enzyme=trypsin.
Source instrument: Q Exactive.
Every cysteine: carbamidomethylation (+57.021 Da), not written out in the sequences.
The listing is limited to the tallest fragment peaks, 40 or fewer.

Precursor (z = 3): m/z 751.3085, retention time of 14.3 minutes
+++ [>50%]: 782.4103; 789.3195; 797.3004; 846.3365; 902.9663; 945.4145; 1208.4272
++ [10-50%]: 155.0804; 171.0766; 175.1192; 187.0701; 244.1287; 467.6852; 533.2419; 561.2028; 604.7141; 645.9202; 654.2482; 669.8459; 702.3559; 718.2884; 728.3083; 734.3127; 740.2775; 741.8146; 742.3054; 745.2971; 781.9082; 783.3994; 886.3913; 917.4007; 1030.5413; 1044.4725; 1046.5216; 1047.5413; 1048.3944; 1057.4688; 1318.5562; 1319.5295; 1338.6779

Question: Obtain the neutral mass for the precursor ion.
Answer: 2250.904 Da, found by subtracting 1.00728 from the m/z and multiplying the difference by 3.

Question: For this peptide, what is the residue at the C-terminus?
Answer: Residue: arginine (R).

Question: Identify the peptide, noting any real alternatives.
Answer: RCEDLDGVVCGGHGTCSCGR
Estimated probability: 0.99
Other contenders: n/a

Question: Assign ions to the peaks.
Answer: {"y1": 175.1192, "y6": 740.2775, "y7": 797.3004, "y8^2+": 467.6852, "y10": 1048.3944, "y11": 1208.4272, "y11^2+": 604.7141, "y12^2+": 654.2482, "b4": 561.2028, "b6": 789.3195, "b7": 846.3365, "b8": 945.4145, "b9": 1044.4725, "b12": 1318.5562, "b13^2+": 728.3083, "parent-H2O^3+": 745.2971}

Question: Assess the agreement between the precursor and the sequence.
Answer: theoretical_mz=751.3068; error=+2.2 ppm.

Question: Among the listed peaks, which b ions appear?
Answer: b4, b6, b7, b8, b9, b12 and b13.